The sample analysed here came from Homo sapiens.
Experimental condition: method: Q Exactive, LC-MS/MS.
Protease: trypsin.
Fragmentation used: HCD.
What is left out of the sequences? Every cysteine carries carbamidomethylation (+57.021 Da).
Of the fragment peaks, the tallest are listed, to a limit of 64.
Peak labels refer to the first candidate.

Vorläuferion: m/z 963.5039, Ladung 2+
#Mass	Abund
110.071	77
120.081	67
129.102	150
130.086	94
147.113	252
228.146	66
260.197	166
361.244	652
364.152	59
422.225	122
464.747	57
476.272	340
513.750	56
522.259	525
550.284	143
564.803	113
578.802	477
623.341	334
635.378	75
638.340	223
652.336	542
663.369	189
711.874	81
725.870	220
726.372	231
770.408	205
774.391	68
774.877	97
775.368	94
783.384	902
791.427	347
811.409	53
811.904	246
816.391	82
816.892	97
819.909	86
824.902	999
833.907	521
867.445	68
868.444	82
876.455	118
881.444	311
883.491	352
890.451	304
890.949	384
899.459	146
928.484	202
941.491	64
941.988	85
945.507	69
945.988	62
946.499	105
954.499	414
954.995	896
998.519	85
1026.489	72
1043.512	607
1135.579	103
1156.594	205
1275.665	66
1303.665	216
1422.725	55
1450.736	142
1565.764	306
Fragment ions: 824.902: b14-H2O(2+), 783.384: b13(2+), 954.995: p-NH3(2+), 361.244: y3, 1043.512: b9, 652.336: b11(2+), 522.259: b9(2+), 833.907: b14(2+), 578.802: b10(2+), 954.499: p-H2O(2+), 890.949: b15(2+) M+1, 883.491: y7, 791.427: b7, 476.272: y4, 623.341: y5, 881.444: b15-H2O(2+), 1565.764: b13, 890.451: b15(2+), 147.113: y1, 726.372: b12(2+) M+1, 725.870: b12(2+), 1303.665: b11, 770.408: y6, 1156.594: b10, 928.484: b8, 663.369: b6, 260.197: y2, 129.102: y1-H2O, 550.284: b5, 1450.736: b12, 422.225: b4, 1135.579: y9, 774.877: b13-NH3(2+), 130.086: y1-NH3, 998.519: y8, 110.071: imm. H, 1026.489: b9-NH3, 120.081: imm. F, 1275.665: a11, 228.146: b2, 364.152: internal FDT, 464.747: b8(2+), 513.750: b9-NH3(2+)
Match: RAGHQLQHDLFFDTLK [99%]
Mods: none | Molecular formula: C87H132N26O24 | Precursor error: +1.3 ppm | Explained intensity: 86% | Taxon: Homo sapiens